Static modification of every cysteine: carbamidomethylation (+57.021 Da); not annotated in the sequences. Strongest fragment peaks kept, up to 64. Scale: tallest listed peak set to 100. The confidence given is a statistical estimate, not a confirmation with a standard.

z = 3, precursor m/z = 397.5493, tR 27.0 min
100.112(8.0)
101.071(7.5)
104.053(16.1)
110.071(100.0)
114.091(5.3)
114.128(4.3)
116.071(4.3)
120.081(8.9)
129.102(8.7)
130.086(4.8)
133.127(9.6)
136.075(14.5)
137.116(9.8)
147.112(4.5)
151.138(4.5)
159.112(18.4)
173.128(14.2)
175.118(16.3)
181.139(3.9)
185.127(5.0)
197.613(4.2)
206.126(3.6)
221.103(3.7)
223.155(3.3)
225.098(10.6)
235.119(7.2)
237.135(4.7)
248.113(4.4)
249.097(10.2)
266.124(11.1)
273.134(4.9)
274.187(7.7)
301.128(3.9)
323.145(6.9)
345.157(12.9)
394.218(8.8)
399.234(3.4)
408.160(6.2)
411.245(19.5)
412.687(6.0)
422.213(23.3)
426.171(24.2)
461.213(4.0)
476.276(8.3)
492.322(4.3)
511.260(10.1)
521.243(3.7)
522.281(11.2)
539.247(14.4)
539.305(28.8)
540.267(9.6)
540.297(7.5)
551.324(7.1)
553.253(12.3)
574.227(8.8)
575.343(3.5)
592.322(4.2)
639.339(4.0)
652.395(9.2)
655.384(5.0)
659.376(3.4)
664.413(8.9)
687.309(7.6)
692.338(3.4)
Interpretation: HSSNLIQHVR - 99%
Mods: none | Cleavages seen: 6 of 9 | Organism: Homo sapiens
Annotated peaks:
imm(Q) 101.071
imm(H) 110.071
y1 175.118
y3-NH3²⁺ 197.613
y3²⁺ 206.126
b2 225.098
int. HV 237.135
int. QH 266.124
y2 274.187
y3-NH3 394.218
b4-H2O 408.160
y3 411.245
b4 426.171
b5-H2O 521.243
y4-NH3 522.281
y4 539.305

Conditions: The sample was prepared from Homo sapiens. The study asks how similar mesenchymal stem cells derived from human embryonic stem cells are to bone marrow-derived mesenchymal stem cells, using the parental embryonic stem cells as reference, by RNA-seq and SILAC proteomics. For proteomics, the three cell types were SILAC-labelled (light, medium, heavy) and mixed 1:1:1. Each mix was split into cytosolic, nuclear and chromatin-bound fractions in three replicates, and each was analysed in 12 peptide fractions. Experimental condition: material: cultured cells; method: SILAC triplex (light, medium, heavy), Q Exactive HCD DDA; mixed cell types: embryonic stem cells, embryonic stem cell-derived MSC, bone marrow-derived MSC; extract: chromatin-bound protein fraction; fraction: 12. For digestion, trypsin was used. Fragment ions were generated by HCD.